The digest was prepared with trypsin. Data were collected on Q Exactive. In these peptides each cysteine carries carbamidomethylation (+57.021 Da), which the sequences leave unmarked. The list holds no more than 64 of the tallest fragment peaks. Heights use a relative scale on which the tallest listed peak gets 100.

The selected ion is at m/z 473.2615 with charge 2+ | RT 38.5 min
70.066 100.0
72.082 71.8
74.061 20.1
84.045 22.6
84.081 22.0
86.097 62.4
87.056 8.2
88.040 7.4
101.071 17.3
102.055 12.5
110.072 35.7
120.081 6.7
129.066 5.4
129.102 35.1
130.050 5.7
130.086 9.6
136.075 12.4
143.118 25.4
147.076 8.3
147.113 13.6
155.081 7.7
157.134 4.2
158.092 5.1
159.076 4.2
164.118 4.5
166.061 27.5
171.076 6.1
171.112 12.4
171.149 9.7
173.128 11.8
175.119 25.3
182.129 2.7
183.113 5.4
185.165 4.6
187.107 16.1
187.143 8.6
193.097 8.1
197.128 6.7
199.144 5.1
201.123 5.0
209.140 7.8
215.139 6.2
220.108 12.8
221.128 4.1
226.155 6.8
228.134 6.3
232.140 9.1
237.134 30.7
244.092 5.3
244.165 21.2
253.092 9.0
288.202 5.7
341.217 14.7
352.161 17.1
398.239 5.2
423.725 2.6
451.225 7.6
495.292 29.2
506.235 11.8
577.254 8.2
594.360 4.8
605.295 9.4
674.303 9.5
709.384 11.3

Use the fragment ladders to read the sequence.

The precursor at m/z 473.2615, charge 2+, has a neutral mass of 944.508 Da.

y ladder from the C-terminus, baseline water + proton = 19.018:
y1 147.113: +128.095 = K
y2 244.165: +97.052 = P
y3 341.217: +97.052 = P
y4 398.239: +57.022 = G
y5 495.292: +97.053 = P
y6 594.360: +99.068 = V
y7 709.384: +115.024 = D
From the last y ion to the whole peptide (MH+): 236.13 = a gap that could be H + V

The b series goes from the N-terminus, and its starting value is a proton (1.007):
b2 237.134: +236.127 = a gap that could be H + V
b3 352.161: +115.027 = D
b4 451.225: +99.064 = V
b6 605.295: +154.070 = a gap that could be G + P
From the last b ion to the whole peptide (MH+ - H2O): 322.21 = a gap, left open

From these steps alone: (236.127 Da)DVPGPPK.

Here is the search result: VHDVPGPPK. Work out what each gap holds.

- VH: calculated 236.127, observed 236.127
The peptide's calculated mass is 944.508 Da.

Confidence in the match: near certain
Fragment ions: 70.066 is immonium P; 72.082 is immonium V; 84.081 is immonium K-NH3; 88.040 is immonium D; 110.072 is immonium H; 129.102 is y1-H2O; 130.086 is y1-NH3; 147.113 is y1; 155.081 is int. PG; 197.128 is int. VP; 209.140 is a2; 226.155 is y2-H2O; 237.134 is b2; 244.165 is y2; 253.092 is int. HD; 341.217 is y3; 352.161 is b3; 398.239 is y4; 423.725 is y8²⁺; 451.225 is b4; 495.292 is y5; 594.360 is y6; 605.295 is b6; 709.384 is y7